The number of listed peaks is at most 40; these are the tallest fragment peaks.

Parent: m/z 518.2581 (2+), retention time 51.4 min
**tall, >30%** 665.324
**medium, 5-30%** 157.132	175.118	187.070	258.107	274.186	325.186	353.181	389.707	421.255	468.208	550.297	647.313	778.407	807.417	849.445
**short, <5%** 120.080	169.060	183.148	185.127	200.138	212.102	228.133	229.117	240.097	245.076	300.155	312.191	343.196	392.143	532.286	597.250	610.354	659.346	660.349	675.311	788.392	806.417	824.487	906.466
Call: EGAIDEFVR
Conf.: 0.99
Other contenders: none close
Modified residues: none; Formula: C45H70N12O16; Monoisotopic mass: 1034.5033 Da; Precursor mass error: -1.6 ppm; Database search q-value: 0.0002; Neutral mass: 1034.502 Da
Annotation: 120.08 [imm F]; 157.13 [int AI-CO]; 169.06 [b2-H2O]; 175.12 [y1]; 185.13 [int AI]; 187.07 [b2]; 229.12 [int ID]; 240.10 [b3-H2O]; 245.08 [int DE]; 258.11 [b3]; 274.19 [y2]; 300.16 [int AID]; 353.18 [b4-H2O]; 389.71 [y6^2+]; 392.14 [int DEF]; 421.26 [y3]; 468.21 [b5-H2O]; 532.29 [y4-H2O]; 550.30 [y4]; 597.25 [b6-H2O]; 647.31 [y5-H2O]; 665.32 [y5]; 778.41 [y6]; 849.45 [y7]; 906.47 [y8]

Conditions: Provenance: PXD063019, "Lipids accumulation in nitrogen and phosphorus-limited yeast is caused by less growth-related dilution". Species in the dataset: Yarrowia lipolytica and Rhodotorula toruloides. Experimental condition: strain: IFO0880; material: cells; method: label-free data-dependent acquisition, Orbitrap Fusion Lumos. For digestion, trypsin was used. Which fragmentation method? HCD.